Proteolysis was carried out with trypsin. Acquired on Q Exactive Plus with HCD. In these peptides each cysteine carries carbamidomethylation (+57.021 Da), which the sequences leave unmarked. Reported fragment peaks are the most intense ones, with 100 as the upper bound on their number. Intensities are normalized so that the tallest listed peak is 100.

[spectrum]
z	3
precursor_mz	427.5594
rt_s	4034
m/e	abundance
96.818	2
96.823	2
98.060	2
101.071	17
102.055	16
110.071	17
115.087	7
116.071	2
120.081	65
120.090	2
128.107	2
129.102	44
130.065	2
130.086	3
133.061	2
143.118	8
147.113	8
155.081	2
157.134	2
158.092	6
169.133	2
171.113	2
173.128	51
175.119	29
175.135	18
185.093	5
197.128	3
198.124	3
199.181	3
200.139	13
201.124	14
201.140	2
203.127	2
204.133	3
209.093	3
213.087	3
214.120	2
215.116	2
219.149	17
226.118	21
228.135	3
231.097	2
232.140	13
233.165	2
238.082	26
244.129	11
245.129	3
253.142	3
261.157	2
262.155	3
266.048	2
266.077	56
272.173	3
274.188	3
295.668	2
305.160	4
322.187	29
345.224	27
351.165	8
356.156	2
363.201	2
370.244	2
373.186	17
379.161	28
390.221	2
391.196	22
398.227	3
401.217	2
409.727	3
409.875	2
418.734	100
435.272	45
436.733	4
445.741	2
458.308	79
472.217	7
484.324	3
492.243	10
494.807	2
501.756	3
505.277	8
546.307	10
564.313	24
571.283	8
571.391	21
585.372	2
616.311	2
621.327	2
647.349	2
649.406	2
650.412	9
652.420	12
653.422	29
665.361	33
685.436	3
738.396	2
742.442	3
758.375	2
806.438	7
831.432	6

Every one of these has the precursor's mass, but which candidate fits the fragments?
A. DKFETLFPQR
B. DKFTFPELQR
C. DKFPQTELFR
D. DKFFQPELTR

It's C: DKFPQTELFR.

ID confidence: 0.99
Labelled peaks:
- 101.071: immonium Q
- 102.055: immonium E
- 120.081: immonium F
- 158.092: y(1)-NH3
- 175.119: y(1)
- 226.118: b(2)-H2O
- 244.129: b(2)
- 305.160: y(2)-NH3
- 322.187: y(2)
- 363.201: a(3)
- 373.186: b(3)-H2O
- 391.196: b(3)
- 435.272: y(3)
- 436.733: y(7)-H2O 2+
- 445.741: y(7) 2+
- 546.307: y(4)-H2O
- 564.313: y(4)
- 616.311: b(5)
- 647.349: y(5)-H2O
- 665.361: y(5)